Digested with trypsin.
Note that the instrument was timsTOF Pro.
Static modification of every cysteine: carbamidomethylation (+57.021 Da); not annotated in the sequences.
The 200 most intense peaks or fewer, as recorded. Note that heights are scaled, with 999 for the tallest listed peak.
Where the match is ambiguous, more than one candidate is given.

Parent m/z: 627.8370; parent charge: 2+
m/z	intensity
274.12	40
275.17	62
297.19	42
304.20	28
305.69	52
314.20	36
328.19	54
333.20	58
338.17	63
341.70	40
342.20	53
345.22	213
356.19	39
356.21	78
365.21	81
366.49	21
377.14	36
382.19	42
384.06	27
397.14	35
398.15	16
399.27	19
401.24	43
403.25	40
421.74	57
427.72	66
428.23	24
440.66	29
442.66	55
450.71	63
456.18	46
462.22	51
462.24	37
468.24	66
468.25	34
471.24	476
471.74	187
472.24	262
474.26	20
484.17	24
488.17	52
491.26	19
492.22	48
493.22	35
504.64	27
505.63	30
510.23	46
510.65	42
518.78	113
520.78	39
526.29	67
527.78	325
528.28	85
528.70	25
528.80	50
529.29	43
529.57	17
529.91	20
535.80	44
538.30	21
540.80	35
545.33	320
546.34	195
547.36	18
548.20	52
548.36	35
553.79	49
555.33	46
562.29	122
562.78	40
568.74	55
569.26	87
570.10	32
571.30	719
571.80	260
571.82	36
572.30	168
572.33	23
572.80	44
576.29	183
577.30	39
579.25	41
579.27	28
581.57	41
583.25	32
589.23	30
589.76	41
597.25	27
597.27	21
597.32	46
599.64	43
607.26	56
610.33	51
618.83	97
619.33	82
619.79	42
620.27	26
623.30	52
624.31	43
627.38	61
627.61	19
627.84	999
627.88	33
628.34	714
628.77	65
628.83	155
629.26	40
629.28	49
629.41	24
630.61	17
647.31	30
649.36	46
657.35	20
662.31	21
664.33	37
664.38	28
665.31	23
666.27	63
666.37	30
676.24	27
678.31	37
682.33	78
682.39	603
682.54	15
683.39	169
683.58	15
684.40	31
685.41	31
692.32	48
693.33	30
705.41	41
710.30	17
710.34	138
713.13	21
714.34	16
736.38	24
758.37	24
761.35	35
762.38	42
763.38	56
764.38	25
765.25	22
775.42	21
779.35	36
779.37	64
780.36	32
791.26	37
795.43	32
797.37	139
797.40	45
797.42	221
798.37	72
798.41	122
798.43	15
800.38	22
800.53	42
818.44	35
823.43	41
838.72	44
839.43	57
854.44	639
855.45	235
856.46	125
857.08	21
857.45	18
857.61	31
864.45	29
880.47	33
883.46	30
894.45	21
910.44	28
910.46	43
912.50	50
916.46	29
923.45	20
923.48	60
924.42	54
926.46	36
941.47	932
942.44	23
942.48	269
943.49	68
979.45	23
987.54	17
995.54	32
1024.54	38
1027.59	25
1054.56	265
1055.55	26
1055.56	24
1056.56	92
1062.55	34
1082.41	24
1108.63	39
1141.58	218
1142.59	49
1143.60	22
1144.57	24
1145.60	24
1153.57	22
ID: ISLSGDHSIIGR
Certainty: very high
Also possible: -
Modifications: none
Chemical formula: C53H91N17O18
Theoretical neutral mass: 1253.6728 Da
Explained intensity: 60%
Backbone bonds with an ion: 9 of 11
Measured neutral mass: 1253.659 Da
Peptide ends: one end was not made by the enzyme
Annotated peaks: y3 345.22 | y5 545.33 | y6 682.39 | y6++ 341.70 | y7 797.42 | y8 854.44 | y8++ 427.72 | y9 941.47 | y9++ 471.24 | y10 1054.56 | y10++ 527.78 | y11 1141.58 | y11++ 571.30 | b3 314.20 | b4 401.24 | b7 710.34 | b8 797.37 | b9 910.46 | y3-NH3 328.19 | y6-H2O 664.38 | y9-H2O 923.45 | y9-H2O++ 462.24 | y10-H2O++ 518.78 | y11-H2O++ 562.29 | y11-NH3++ 562.78 | b7-H2O 692.32 | b8-H2O 779.37 | b11-H2O 1062.55 | p-H2O++ 618.83 | p++ 627.84 | y9++ M+1 471.74 | y10++ M+1 528.28 | y5 M+1 546.34 | y11++ M+1 571.80 | y11++ M+2 572.30 | y11++ M+3 572.80 | p-H2O++ M+1 619.33 | p++ M+1 628.34 | y6 M+1 683.39 | y6 M+2 684.40 | b7-H2O M+1 693.33 | b8 M+1 798.37 | y8 M+1 855.45 | y9 M+1 942.48 | y10 M+1 1055.56 | y11 M+1 1142.59 | y11 M+2 1143.60